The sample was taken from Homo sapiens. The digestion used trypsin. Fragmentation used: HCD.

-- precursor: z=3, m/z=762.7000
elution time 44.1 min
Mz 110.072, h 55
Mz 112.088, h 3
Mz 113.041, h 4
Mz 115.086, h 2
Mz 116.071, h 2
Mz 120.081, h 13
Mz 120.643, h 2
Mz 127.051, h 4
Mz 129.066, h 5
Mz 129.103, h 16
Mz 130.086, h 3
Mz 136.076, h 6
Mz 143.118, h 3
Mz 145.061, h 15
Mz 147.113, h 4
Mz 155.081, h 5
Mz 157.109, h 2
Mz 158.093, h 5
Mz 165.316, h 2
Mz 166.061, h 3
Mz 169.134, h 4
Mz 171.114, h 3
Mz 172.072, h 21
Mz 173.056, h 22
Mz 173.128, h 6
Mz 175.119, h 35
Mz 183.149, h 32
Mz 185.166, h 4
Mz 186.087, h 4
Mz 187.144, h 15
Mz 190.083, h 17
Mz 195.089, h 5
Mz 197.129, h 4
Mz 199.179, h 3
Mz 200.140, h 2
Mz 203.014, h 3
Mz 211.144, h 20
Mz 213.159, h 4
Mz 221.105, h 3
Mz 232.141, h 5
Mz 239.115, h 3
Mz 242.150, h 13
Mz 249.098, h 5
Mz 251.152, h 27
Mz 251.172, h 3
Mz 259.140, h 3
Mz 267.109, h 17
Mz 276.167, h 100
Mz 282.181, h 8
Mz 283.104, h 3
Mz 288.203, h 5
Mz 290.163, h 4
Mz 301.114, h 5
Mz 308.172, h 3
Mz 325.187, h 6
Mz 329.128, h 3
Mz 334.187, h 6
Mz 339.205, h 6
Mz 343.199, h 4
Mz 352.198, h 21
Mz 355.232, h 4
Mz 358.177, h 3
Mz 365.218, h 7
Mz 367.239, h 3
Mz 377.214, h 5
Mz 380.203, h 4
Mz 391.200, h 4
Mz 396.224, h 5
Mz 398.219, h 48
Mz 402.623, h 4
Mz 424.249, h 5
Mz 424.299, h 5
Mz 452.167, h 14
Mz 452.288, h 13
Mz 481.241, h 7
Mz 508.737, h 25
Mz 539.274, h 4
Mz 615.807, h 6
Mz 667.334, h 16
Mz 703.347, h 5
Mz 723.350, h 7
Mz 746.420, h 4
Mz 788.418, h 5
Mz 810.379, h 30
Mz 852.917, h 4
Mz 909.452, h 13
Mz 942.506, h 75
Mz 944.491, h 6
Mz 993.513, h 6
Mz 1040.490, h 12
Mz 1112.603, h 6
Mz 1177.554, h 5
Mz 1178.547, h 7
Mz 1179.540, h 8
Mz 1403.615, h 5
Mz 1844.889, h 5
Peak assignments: 175.119 [y1], 276.167 [y2], 377.214 [y3], 723.350 [y7], 810.379 [y8], 909.452 [y9], 1040.490 [y10], 1177.554 [y11], 852.917 [y16(2+)], 173.056 [b2], 301.114 [b3], 157.109 [y1-H2O], 158.093 [y1-NH3], 259.140 [y2-NH3], 1403.615 [y13-H2O], 283.104 [b3-H2O], 145.061 [a2], 242.150 [internal LAG], 282.181 [internal PLA], 339.205 [internal QPL], 355.232 [internal LAGL], 396.224 [internal GQPL], 452.288 [internal PLAGL], 110.072 [Imm-H], 112.088 [Imm-R-NH3]
Possible identities:
  DGQPLAGLIQ[+0.9840]DHMVSGASMTTR [0.98]
Modified residues: deamidation on Q10
Elemental formula: C94H156N28O34S2
Mass error: +0.1 ppm
Bonds covered: 11 of 21
Protein: DNA-directed RNA polymerase I subunit RPA1 (POLR1A, O95602)
Residues: 623-644
Taxon: Homo sapiens